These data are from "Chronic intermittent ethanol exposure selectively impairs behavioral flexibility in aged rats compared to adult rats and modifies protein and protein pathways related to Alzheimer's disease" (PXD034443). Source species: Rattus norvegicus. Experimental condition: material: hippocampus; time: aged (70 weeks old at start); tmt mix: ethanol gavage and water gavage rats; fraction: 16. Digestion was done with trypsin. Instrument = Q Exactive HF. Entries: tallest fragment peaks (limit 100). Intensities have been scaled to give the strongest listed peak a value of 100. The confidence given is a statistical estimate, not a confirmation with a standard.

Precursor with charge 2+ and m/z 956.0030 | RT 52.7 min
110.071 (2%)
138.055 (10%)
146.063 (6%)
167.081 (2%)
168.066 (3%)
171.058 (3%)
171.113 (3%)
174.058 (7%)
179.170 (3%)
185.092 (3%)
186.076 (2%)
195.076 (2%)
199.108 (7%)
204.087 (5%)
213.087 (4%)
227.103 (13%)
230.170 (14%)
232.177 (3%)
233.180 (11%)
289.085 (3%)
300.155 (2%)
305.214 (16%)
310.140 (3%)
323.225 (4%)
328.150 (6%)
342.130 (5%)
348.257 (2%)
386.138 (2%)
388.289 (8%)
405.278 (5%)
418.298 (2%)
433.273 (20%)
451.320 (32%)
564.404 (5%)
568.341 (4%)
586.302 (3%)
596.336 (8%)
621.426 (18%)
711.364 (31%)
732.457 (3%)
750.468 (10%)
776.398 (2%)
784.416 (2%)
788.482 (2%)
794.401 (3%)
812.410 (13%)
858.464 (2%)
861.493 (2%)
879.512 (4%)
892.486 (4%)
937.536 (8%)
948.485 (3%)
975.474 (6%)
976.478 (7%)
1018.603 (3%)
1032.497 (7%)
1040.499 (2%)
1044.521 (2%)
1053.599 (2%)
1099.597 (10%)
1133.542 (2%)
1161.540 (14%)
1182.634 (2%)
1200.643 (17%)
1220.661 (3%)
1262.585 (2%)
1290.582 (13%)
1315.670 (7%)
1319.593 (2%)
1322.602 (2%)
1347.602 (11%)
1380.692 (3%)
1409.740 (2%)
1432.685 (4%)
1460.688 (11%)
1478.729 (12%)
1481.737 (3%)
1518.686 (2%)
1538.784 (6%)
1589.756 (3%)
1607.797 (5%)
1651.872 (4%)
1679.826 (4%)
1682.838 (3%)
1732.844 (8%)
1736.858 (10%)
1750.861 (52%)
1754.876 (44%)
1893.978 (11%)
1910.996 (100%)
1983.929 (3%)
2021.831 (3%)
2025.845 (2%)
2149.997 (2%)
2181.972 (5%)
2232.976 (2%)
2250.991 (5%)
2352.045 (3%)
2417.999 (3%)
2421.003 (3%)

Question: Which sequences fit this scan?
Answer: [TMTpro]-QYDTYGEEGLK[TMTpro]
Reliability: firm, 99%
Runners-up: none

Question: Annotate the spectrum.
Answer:
y1 451.320
y2 564.404
y3 621.426
y4 750.468
y5 879.512
y7 1099.597
y8 1200.643
y9 1315.670
y10 1478.729
b1 433.273
b2 596.336
b3 711.364
b4 812.410
b5 975.474
b6 1032.497
b7 1161.540
b8 1290.582
b9 1347.602
b10 1460.688
y4-H2O 732.457
y5-H2O 861.493
y8-H2O 1182.634
b4-H2O 794.401
a1 405.278
a2 568.341
a4 784.416
a7 1133.542
a8 1262.585
a10 1432.685
precursor 1910.996
int(EGL) 300.155
cleaved tag 305.214
b5 M+1 976.478

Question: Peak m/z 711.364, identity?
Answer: m/z 711.364 is due to b3, that is, the first 3 residues (QYD), charge 1+.

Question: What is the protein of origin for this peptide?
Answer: DnaJ homolog subfamily B member 11 (Dnajb11, Q6TUG0), residues 85 to 95.

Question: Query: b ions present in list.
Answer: b1, b2, b3, b4, b5, b6, b7, b8, b9 and b10.

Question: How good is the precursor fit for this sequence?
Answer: The computed m/z is 956.0032; the error is therefore -0.2 ppm.